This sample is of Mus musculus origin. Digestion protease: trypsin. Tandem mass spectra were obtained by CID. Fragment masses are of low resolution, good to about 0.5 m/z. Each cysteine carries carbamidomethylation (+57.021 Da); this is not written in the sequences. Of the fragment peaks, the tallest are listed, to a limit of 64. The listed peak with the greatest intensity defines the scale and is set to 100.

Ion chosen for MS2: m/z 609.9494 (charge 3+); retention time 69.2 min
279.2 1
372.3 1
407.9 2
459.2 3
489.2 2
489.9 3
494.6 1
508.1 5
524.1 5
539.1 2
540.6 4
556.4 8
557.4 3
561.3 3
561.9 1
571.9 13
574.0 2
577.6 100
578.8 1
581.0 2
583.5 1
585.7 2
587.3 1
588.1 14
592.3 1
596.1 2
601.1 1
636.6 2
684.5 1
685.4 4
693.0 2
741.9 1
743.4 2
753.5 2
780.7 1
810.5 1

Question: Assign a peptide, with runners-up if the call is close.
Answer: [Gln->pyro-Glu]-QPHLFHAYS[Phospho]QPGVQR (98%)

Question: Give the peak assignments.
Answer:
524.1	b9-H3PO4++
556.4	y5
557.4	y5 isotope
577.6	precursor-H3PO4+++
588.1	b10-H3PO4++ or b5-H2O